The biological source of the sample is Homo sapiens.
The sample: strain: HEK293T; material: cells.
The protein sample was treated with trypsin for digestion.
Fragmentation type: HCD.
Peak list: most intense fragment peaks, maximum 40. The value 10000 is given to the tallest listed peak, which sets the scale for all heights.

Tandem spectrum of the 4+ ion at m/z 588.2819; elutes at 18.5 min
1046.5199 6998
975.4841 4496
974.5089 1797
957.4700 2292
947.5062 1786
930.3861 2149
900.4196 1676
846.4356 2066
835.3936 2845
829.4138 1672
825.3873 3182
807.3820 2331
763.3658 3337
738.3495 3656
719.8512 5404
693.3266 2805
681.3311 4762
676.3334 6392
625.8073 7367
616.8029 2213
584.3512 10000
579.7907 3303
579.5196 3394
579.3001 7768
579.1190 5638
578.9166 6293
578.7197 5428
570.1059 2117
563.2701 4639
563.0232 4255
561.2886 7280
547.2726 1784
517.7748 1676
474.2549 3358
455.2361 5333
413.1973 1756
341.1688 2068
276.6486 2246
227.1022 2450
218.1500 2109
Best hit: GRGPSPEGSSSTESSPEHPPKSR
Est. probability: 0.99
Mods: none
Chemical formula: C95H152N32O38
Calculated monoisotopic mass: 2349.0945 Da
Error: +1.7 ppm
Share of listed intensity explained: 52%
Cleavages seen: 12 of 22
Neutral mass: 2349.098 Da
Residues whose order the peaks leave open: G1-S5, P16-H18, P19-R23
What each peak is:
y5: 584.35
y11++: 625.81
y10++: 561.29
y12++: 676.33
y13++: 719.85
b5: 455.24
b7: 681.33
b8: 738.35
y8++: 474.25
y14++: 763.37
b9: 825.39
y16++: 835.39
internal PE: 227.10
b9-H2O: 807.38
b6++: 276.65
y11-H2O++: 616.80
b7++: 341.17
y8: 947.51
b9++: 413.20
y9++: 517.77